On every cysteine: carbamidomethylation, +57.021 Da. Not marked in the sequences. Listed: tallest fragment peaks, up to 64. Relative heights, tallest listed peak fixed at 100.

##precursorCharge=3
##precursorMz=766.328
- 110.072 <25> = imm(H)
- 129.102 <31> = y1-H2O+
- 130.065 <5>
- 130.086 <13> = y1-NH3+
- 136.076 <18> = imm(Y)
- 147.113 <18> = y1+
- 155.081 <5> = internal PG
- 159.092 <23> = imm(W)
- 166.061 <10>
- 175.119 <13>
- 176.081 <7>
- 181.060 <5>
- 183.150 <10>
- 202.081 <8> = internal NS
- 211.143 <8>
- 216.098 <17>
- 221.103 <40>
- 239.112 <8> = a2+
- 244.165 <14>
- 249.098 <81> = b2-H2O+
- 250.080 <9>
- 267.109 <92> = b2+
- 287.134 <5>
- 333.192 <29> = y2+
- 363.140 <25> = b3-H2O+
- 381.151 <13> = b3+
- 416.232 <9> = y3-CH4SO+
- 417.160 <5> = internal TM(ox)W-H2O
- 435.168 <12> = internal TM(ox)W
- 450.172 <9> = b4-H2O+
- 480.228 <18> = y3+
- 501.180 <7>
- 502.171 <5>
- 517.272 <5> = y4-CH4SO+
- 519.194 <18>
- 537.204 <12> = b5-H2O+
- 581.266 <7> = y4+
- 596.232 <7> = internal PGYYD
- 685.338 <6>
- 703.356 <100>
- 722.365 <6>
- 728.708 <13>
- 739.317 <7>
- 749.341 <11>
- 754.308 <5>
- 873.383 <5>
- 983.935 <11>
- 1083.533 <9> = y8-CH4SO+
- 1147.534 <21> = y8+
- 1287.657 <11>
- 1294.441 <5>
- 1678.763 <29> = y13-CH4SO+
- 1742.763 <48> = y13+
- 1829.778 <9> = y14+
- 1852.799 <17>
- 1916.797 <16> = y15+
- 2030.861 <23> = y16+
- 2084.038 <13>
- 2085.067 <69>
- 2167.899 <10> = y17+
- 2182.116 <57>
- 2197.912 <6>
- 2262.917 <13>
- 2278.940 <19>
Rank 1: EHNSSPGYYDGRYW(kyn)TM(ox)WK
P(correct): 0.75

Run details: The sample originates from Brachypodium distachyon. Experimental condition: material: leaf; health: healthy; extract: co-immunoprecipitation eluate, in-gel trypsin digest. The protease here was trypsin. Measured on Q Exactive HF. Processing: isotope clusters collapsed and converted to charge 1; other peaks left as measured.